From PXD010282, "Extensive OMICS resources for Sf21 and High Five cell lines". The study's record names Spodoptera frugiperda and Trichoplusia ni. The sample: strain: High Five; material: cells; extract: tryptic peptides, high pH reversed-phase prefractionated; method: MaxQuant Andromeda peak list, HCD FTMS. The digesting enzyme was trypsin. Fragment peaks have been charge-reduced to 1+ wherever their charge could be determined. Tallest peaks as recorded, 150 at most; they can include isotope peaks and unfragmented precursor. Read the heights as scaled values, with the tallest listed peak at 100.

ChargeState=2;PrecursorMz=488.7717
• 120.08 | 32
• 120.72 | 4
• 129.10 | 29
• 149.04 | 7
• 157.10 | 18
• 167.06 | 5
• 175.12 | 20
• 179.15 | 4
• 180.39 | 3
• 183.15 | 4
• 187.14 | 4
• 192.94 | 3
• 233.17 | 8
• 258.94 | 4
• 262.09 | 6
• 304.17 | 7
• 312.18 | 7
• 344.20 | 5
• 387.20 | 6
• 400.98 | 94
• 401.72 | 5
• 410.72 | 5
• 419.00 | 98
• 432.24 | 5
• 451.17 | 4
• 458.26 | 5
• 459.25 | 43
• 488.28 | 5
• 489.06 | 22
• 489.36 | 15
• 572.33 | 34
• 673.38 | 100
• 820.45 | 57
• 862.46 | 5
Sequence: [+43.0058]-LFTIFHR
How sure: 85%
Not ruled out: something else [15%]
PTMs: carbamylation on the N-terminus | Calculated monoisotopic mass: 975.5290 Da | Mass error: -0.2 ppm | Intensity explained: 54% | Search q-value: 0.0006 | Measured neutral mass: 975.529 Da
Assignments:
  120.08 imm(F)
  129.10 a1+
  157.10 b1+
  175.12 y1+
  304.17 b2+
  312.18 y2+
  387.20 b3-H2O+
  401.72 b6++
  410.72 y6++
  459.25 y3+
  572.33 y4+
  673.38 y5+
  820.45 y6+